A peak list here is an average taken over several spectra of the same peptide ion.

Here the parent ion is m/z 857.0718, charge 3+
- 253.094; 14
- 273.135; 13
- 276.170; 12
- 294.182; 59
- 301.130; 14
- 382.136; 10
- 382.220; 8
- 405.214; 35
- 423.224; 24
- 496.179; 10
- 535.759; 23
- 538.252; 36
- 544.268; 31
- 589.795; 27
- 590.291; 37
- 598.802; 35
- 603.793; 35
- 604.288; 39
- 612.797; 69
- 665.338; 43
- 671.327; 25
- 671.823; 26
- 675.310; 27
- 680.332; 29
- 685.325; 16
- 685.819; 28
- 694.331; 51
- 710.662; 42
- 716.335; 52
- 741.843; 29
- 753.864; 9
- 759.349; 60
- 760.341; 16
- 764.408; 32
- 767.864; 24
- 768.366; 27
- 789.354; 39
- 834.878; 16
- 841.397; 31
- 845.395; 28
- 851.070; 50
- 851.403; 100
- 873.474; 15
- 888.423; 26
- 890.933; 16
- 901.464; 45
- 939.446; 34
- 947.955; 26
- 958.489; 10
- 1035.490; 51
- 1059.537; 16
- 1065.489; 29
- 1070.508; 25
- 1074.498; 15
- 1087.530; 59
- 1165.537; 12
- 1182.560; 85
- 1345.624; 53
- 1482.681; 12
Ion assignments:
| m/z | ion |
|---|---|
| 294.182 | y2 +FK |
| 423.224 | y3 +E |
| 538.252 | y4 +D |
| 675.310 | y5 +H |
| 789.354 | y6 +N |
| 888.423 | y7 +V |
| 1035.490 | y8 +F |
| 1182.560 | y9 +F |
| 1345.624 | y10 +Y |
| 1482.681 | y11 +H |
| 741.843 | y11 2+ |
| 834.878 | y13 2+ +GE |
| 382.220 | b3 +QPR |
| 665.338 | b6 +PGE |
| 764.408 | b7 +V |
| 901.464 | b8 +H |
| 958.489 | b9 +G |
| 1087.530 | b10 +E |
| 544.268 | b10 2+ |
| 612.797 | b11 2+ +H |
| 694.331 | b12 2+ +Y |
| 767.864 | b13 2+ +F |
| 841.397 | b14 2+ +F |
| 890.933 | b15 2+ +V |
| 947.955 | b16 2+ +N |
| 276.170 | y2-H2O |
| 405.214 | y3-H2O |
| 1165.537 | y9-NH3 |
| 1070.508 | b10-NH3 |
| 535.759 | b10-NH3 2+ |
| 603.793 | b11-H2O 2+ |
| 604.288 | b11-NH3 2+ |
| 685.325 | b12-H2O 2+ |
| 685.819 | b12-NH3 2+ |
| 759.349 | b13-NH3 2+ |
| 939.446 | b16-NH3 2+ |
| 1065.489 | b18-NH3 2+ |
| 873.474 | a8 |
| 1059.537 | a10 |
| 851.070 | precursor-H2O 3+ |
| 851.403 | precursor-NH3 3+ |
| 253.094 | int(HD) |
| 273.135 | int(HY-CO) |
| 301.130 | int(HY) |
| 382.136 | int(HDE) |
| 496.179 | int(NHDE) |
| 768.366 | b13 2+ isotope |
Sequence: QPRPGEVHGEHYFFVNHDEFK
Match probability: 0.99
Mods: none | Calculated monoisotopic mass: 2568.1935 Da | Intensity explained: 82% | Backbone bonds with an ion: 15 of 20 | Organism: Escherichia coli

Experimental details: The sample originates from Escherichia coli. Ions fragmented via HCD.